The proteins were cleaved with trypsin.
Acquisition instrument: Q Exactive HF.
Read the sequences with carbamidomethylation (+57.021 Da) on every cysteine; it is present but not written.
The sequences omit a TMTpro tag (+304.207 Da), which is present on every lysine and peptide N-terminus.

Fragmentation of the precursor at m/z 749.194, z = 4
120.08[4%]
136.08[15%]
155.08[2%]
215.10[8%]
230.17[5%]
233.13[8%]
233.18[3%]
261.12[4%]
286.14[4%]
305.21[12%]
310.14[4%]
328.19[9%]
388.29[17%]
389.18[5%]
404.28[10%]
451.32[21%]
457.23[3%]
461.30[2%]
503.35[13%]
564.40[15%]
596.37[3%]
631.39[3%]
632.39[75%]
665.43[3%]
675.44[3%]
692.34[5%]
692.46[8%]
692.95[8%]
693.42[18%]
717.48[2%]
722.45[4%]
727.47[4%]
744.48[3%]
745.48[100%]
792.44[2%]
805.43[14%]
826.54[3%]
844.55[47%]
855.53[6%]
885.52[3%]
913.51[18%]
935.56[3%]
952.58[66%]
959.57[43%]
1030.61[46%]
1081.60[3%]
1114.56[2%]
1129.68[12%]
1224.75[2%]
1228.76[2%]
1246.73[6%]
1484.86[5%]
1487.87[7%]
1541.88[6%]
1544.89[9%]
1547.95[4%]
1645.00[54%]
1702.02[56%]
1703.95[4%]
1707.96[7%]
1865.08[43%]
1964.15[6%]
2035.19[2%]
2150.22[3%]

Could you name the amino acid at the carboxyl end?
Lysine, K.

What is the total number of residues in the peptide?
It contains 18 residues.

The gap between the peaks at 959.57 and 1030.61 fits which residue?
gap=71.04; residue=alanine (A); residue mass=71.04

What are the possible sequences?
1. VVELVDAVYGPYKPYQLK, 99%

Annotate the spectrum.
451.32,y1
564.40,y2
692.46,y3
855.53,y4
952.58,y5
692.95,y6^2
1547.95,y7
1645.00,y8
1702.02,y9
1865.08,y10
1964.15,y11
2035.19,y12
2150.22,y13
404.28,b1
503.35,b2
632.39,b3
745.48,b4
844.55,b5
959.57,b6
1030.61,b7
1129.68,b8
675.44,y3-17
935.56,y5-17
727.47,b4-18
826.54,b5-18
717.48,a4
155.08,internal GP
215.10,internal VD
233.13,internal PY-28
261.12,internal PY
286.14,internal VDA
328.19,internal LVD
389.18,internal PYQ
457.23,internal ELVD
596.37,internal YK
693.42,internal PYK
1081.60,internal PYKPYQ
136.08,Y immonium
305.21,intact tag